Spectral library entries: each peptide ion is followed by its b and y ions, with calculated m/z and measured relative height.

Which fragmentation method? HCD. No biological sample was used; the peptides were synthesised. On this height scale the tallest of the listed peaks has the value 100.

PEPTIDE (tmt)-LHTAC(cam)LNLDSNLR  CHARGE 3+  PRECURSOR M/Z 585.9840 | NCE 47
175.1190 48 <y(1)>
240.6602 89 <b(2) 2+>
288.2030 9 <y(2)>
291.1841 62 <b(3) 2+>
326.7026 21 <b(4) 2+>
343.2543 100 <b(1)>
402.2459 6 <y(3)>
406.7180 7 <b(5) 2+>
480.3132 83 <b(2)>
489.2780 74 <y(4)>
581.3608 23 <b(3)>
604.3049 24 <y(5)>
652.3979 23 <b(4)>
717.3890 10 <y(6)>
812.4286 5 <b(5)>
831.4319 14 <y(7)>
944.5160 3 <y(8)>
1104.5466 2 <y(9)>

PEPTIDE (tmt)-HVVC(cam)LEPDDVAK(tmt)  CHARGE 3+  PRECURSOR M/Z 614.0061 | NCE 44
184.1182 2 <b(1) 2+>
233.6524 8 <b(2) 2+>
283.1866 13 <b(3) 2+>
363.2019 27 <b(4) 2+>
367.2291 100 <b(1)>
376.2757 48 <y(1)>
437.2476 1 <y(6) 2+>
447.3128 83 <y(2)>
466.2975 80 <b(2)>
546.3813 23 <y(3)>
565.3660 52 <b(3)>
661.4082 17 <y(4)>
725.3966 23 <b(4)>
776.4351 12 <y(5)>
838.4807 6 <b(5)>
873.4879 17 <y(6)>
967.5233 5 <b(6)>

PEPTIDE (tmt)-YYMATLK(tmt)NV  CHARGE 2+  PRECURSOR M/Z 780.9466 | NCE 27
393.2336 86 <b(1)>
556.2969 49 <b(2)>
589.3871 40 <y(3)>
665.3857 100 <b(7) 2+>
687.3373 48 <b(3)>
702.4711 22 <y(4)>
722.4072 80 <b(8) 2+>
758.3745 33 <b(4)>
803.5188 41 <y(5)>
859.4221 21 <b(5)>
874.5559 42 <y(6)>
972.5062 18 <b(6)>
1005.5964 35 <y(7)>
1168.6598 56 <y(8)>

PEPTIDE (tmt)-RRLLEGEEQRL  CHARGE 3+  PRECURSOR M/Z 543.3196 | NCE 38
132.1019 12 <y(1)>
271.6898 11 <b(2) 2+>
288.2030 5 <y(2)>
328.2319 5 <b(3) 2+>
384.7739 7 <b(4) 2+>
386.2713 5 <b(1)>
416.2616 64 <y(3)>
449.2952 32 <b(5) 2+>
477.8059 7 <b(6) 2+>
542.3273 46 <b(7) 2+>
545.3042 14 <y(4)>
606.8485 100 <b(8) 2+>
621.8437 7 <y(10) 2+>
670.8778 48 <b(9) 2+>
674.3468 7 <y(5)>
731.3682 25 <y(6)>
860.4108 9 <y(7)>
973.4949 7 <y(8)>
1086.5790 7 <y(9)>

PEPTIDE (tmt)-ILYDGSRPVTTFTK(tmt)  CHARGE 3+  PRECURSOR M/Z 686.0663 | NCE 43
343.2543 100 <b(1)>
376.2757 44 <y(1)>
456.3383 54 <b(2)>
477.3234 29 <y(2)>
511.8078 4 <y(7) 2+>
517.7952 11 <b(7) 2+>
589.8584 3 <y(8) 2+>
619.4017 25 <b(3)>
624.3918 22 <y(3)>
633.3744 2 <y(9) 2+>
661.8851 61 <y(10) 2+>
719.3986 13 <y(11) 2+>
725.4395 19 <y(4)>
734.4286 45 <b(4)>
791.4501 10 <b(5)>
800.9302 5 <y(12) 2+>
826.4872 26 <y(5)>
857.4723 6 <y(13) 2+>
878.4821 7 <b(6)>
925.5556 3 <y(6)>
1022.6083 24 <y(7)>

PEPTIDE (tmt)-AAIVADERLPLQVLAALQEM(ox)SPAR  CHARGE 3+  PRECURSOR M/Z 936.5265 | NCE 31
175.1190 5 <y(1)>
301.2073 12 <b(1)>
343.2088 6 <y(3)>
372.2444 12 <b(2)>
430.2408 4 <y(4)>
485.3285 15 <b(3)>
528.3060 11 <b(8) 2+>
577.2762 6 <y(5)>
584.3969 11 <b(4)>
584.8480 6 <b(9) 2+>
655.4340 5 <b(5)>
689.9164 2 <b(11) 2+>
706.3188 2 <y(6)>
753.9457 8 <b(12) 2+>
770.4610 95 <b(6)>
803.4799 9 <b(13) 2+>
834.3774 5 <y(7)>
860.0220 13 <b(14) 2+>
895.5405 13 <b(15) 2+>
899.5035 5 <b(7)>
931.0591 8 <b(16) 2+>
947.4615 4 <y(8)>
955.0380 7 <y(17) 2+>
1018.4986 6 <y(9)>
1019.5593 100 <y(18) 2+>
1051.6304 5 <b(18) 2+>
1077.0728 2 <y(19) 2+>
1089.5358 7 <y(10)>
1112.5913 5 <y(20) 2+>
1116.1517 9 <b(19) 2+>
1162.1256 8 <y(21) 2+>
1189.6694 4 <b(20) 2+>
1202.6198 5 <y(11)>
1218.6676 5 <y(22) 2+>
1233.1854 2 <b(21) 2+>
1254.1862 7 <y(23) 2+>
1301.6882 2 <y(12)>
1639.8835 2 <y(15)>

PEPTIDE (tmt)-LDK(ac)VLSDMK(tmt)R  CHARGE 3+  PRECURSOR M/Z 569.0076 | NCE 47
175.1190 98 <y(1)>
314.6970 14 <b(3) 2+>
332.2123 63 <y(3) 2+>
343.2543 62 <b(1)>
433.2418 12 <y(5) 2+>
458.2812 87 <b(2)>
624.3708 18 <y(8) 2+>
628.3867 100 <b(3)>
663.4174 18 <y(3)>
681.8843 11 <y(9) 2+>
727.4551 33 <b(4)>
840.5392 14 <b(5)>
865.4763 9 <y(5)>
978.5604 12 <y(6)>
1042.5981 16 <b(7)>
1077.6288 8 <y(7)>

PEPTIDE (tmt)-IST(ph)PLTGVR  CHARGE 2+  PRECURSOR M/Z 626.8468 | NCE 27
175.1190 7 <y(1)>
274.1874 1 <y(2)>
331.2088 8 <y(3)>
343.2543 7 <b(1)>
430.2863 2 <b(2)>
432.2565 8 <y(4)>
611.3003 13 <b(3)>
642.3933 100 <y(6)>
821.4371 4 <b(5)>
910.4394 3 <y(8)>
1078.5747 2 <b(8)>

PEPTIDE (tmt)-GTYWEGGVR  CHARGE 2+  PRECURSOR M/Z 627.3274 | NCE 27
175.1190 57 <y(1)>
274.1874 2 <y(2)>
287.1917 8 <b(1)>
331.2088 2 <y(3)>
388.2303 100 <y(4)>
517.2729 4 <y(5)>
551.3027 16 <b(3)>
703.3522 5 <y(6)>
737.3820 13 <b(4)>
866.4246 46 <b(5)>
923.4460 6 <b(6)>
967.4632 15 <y(8)>
980.4675 18 <b(7)>
1079.5359 12 <b(8)>

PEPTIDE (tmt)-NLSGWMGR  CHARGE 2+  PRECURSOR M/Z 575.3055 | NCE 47
175.1190 100 <y(1)>
232.1404 20 <y(2)>
344.2131 97 <b(1)>
347.1605 4 <y(6) 2+>
363.1809 16 <y(3)>
457.2972 35 <b(2)>
544.3292 47 <b(3)>
549.2602 8 <y(4)>
601.3507 83 <b(4)>
606.2817 14 <y(5)>
693.3137 15 <y(6)>
787.4300 15 <b(5)>
806.3978 11 <y(7)>

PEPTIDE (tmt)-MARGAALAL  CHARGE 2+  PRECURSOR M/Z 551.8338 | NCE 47
132.1019 100 <y(1)>
203.1390 64 <y(2)>
323.1888 21 <b(4) 2+>
358.7074 43 <b(5) 2+>
361.2107 67 <b(1)>
394.2260 71 <b(6) 2+>
432.2478 52 <b(2)>
450.7680 26 <b(7) 2+>
486.2865 5 <b(8) 2+>
588.3489 10 <b(3)>
645.3704 7 <b(4)>
716.4075 38 <b(5)>
787.4446 43 <b(6)>
900.5287 10 <b(7)>

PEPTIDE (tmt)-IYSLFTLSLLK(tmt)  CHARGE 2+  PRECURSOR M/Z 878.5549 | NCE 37
343.2543 100 <b(1)>
376.2757 95 <y(1)>
489.3598 46 <y(2)>
506.3176 39 <b(2)>
593.3496 46 <b(3)>
602.4438 25 <y(3)>
689.4759 43 <y(4)>
706.4337 41 <b(4)>
707.4314 9 <y(10) 2+>
802.5599 21 <y(5)>
853.5021 45 <b(5)>
903.6076 34 <y(6)>
954.5498 36 <b(6)>
1050.6760 39 <y(7)>
1067.6338 17 <b(7)>
1154.6659 30 <b(8)>
1163.7601 14 <y(8)>
1250.7921 24 <y(9)>
1267.7500 6 <b(9)>
1380.8340 9 <b(10)>
1413.8555 35 <y(10)>

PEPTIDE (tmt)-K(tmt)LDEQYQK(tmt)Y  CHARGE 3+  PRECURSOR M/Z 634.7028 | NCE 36
182.0812 7 <y(1)>
294.2177 10 <b(1) 2+>
350.7597 6 <b(2) 2+>
408.2732 100 <b(3) 2+>
472.7945 23 <b(4) 2+>
536.8238 39 <b(5) 2+>
539.3391 32 <y(2)>
587.4281 10 <b(1)>
618.3555 21 <b(6) 2+>
667.3976 27 <y(3)>
682.3847 29 <b(7) 2+>
815.5391 15 <b(3)>
830.4610 42 <y(4)>
944.5817 13 <b(4)>
958.5195 15 <y(5)>
1072.6403 14 <b(5)>
1087.5621 32 <y(6)>
1202.5891 10 <y(7)>
1235.7036 10 <b(6)>
1315.6731 9 <y(8)>
1363.7622 9 <b(7)>

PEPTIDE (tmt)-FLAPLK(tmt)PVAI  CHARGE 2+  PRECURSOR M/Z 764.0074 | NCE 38
203.1390 2 <y(2)>
377.2386 83 <b(1)>
399.2602 12 <y(4)>
483.8311 1 <y(7) 2+>
490.3227 72 <b(2)>
561.3598 83 <b(3)>
564.8809 100 <b(6) 2+>
613.4073 6 <b(7) 2+>
658.4125 3 <b(4)>
662.9415 33 <b(8) 2+>
698.4600 20 <b(9) 2+>
756.5181 12 <y(5)>
771.4966 9 <b(5)>
869.6022 2 <y(6)>
966.6549 31 <y(7)>
1037.6920 12 <y(8)>
1128.7545 3 <b(6)>
1150.7761 5 <y(9)>